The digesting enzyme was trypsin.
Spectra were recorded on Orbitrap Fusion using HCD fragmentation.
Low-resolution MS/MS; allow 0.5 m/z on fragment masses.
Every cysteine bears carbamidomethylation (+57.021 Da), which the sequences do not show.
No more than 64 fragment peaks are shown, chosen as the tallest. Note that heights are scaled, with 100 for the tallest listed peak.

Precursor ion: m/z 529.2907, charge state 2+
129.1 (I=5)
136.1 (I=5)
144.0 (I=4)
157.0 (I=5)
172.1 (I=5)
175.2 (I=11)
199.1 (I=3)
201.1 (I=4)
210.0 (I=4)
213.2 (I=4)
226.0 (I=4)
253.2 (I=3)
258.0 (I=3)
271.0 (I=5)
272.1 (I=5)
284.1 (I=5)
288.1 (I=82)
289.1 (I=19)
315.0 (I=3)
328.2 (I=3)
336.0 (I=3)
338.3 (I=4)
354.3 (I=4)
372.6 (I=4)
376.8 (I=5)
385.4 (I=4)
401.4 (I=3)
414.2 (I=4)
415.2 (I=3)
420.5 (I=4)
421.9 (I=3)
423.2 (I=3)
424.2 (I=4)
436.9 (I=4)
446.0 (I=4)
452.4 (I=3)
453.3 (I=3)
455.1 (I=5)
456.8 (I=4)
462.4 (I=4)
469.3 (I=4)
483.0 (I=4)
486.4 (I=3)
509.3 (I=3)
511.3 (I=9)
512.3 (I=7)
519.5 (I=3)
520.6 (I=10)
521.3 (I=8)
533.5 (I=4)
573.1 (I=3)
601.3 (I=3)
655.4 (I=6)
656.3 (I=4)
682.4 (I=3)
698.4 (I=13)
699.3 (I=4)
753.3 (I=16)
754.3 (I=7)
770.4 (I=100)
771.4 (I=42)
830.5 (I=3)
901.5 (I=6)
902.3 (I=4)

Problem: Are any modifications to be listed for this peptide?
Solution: None to report.

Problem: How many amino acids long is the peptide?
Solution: It contains 10 residues.

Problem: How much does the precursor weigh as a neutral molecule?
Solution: 1056.567 Da, found by subtracting 1.00728 from the m/z and multiplying the difference by 2.

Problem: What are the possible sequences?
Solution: SAEASARPLR (90%)

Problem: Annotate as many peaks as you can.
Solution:
  175.2 y1
  682.4 y6-NH3
  655.4 b7-H2O
  753.3 b8-NH3
  288.1 b3 or y2
  770.4 y7 or b8
  520.6 precursor-H2O++
  521.3 precursor-NH3++
  754.3 b8-NH3 isotope

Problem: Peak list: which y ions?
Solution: y1.